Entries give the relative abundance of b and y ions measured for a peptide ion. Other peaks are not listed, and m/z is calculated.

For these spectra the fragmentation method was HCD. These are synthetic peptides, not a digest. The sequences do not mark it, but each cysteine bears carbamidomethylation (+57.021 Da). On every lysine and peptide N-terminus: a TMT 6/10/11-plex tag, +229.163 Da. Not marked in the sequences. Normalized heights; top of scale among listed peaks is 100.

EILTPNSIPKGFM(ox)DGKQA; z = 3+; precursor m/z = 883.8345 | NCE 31
359.213[44] <b1>
472.297[44] <b2>
585.381[50] <b3>
632.393[81] <y4>
686.429[100] <b4>
747.420[12] <y5>
776.479[25] <b10²⁺>
776.932[75] <y10²⁺>
804.990[6] <b11²⁺>
833.474[12] <y11²⁺>
897.524[6] <b6>
982.537[31] <y14²⁺>
984.556[25] <b7>
1009.555[19] <b14²⁺>
1033.061[12] <y15²⁺>
1089.603[6] <y16²⁺>
1097.640[25] <b8>
1216.695[6] <b16²⁺>
1552.856[6] <y10>

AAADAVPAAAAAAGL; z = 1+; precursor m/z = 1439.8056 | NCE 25
301.207[2] <b1>
372.244[2] <b2>
443.282[3] <b3>
558.308[20] <b4>
629.346[19] <b5>
712.399[26] <y9>
728.414[100] <b6>
811.467[1] <y10>
825.467[2] <b7>
896.504[8] <b8>
967.541[13] <b9>
1038.578[13] <b10>
1109.615[13] <b11>
1180.652[15] <b12>
1251.689[17] <b13>
1308.711[5] <b14>

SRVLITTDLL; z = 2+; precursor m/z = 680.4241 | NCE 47
132.102[25] <y1>
245.186[16] <y2>
317.202[20] <b1>
399.774[22] <b5²⁺>
450.297[18] <b6²⁺>
473.303[33] <b2>
500.821[22] <b7²⁺>
558.335[100] <b8²⁺>
572.372[13] <b3>
685.456[25] <b4>
798.540[13] <b5>
887.545[7] <y8>
899.588[7] <b6>
1115.662[36] <b8>